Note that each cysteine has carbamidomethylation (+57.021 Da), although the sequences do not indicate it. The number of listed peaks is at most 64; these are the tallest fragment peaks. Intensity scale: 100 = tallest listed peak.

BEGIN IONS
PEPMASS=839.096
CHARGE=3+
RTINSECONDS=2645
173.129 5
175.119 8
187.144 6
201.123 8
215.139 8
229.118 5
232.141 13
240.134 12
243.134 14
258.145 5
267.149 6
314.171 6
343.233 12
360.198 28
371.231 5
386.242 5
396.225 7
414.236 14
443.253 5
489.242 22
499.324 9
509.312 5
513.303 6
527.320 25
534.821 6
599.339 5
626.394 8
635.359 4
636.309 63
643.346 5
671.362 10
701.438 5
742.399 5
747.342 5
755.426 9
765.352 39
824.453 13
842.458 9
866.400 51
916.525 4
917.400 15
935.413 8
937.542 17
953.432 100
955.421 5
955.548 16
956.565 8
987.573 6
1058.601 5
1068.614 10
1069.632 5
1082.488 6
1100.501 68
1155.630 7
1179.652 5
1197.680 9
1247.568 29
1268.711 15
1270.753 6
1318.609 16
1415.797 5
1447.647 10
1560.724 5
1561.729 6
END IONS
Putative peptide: ISGIGVVESILEAFFSTEFEQGR
How sure: almost certain
PTMs: none
Formula: C114H175N27O37
Theoretical neutral mass: 2514.2642 Da
Intensity explained: 80%
Bond coverage: 19 of 22
Precursor neutral mass: 2514.266 Da
What each peak is:
  173.129 a(2)
  175.119 y(1)
  201.123 b(2)
  215.139 int(LE-CO)
  229.118 int(VE)
  232.141 y(2)
  240.134 b(3)-H2O
  243.134 int(LE)
  258.145 b(3)
  314.171 int(LEA)
  343.233 a(4)
  360.198 y(3)
  371.231 b(4)
  443.253 int(ESIL)
  489.242 y(4)
  499.324 a(6)
  509.312 b(6)-H2O
  527.320 b(6)
  636.309 y(5)
  747.342 y(6)-H2O
  755.426 b(8)
  765.352 y(6)
  824.453 b(9)-H2O
  842.458 b(9)
  866.400 y(7)
  935.413 y(8)-H2O
  937.542 b(10)-H2O
  953.432 y(8)
  955.548 b(10)
  1082.488 y(9)-H2O
  1100.501 y(9)
  1179.652 b(12)-H2O
  1197.680 b(12)
  1247.568 y(10)
  1268.711 b(13)
  1318.609 y(11)
  1447.647 y(12)
  1560.724 y(13)
  1561.729 y(13) isotope

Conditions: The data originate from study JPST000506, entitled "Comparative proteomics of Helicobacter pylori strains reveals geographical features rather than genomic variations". Sample conditions: organism: Helicobacter pylori. Proteolysis: trypsin.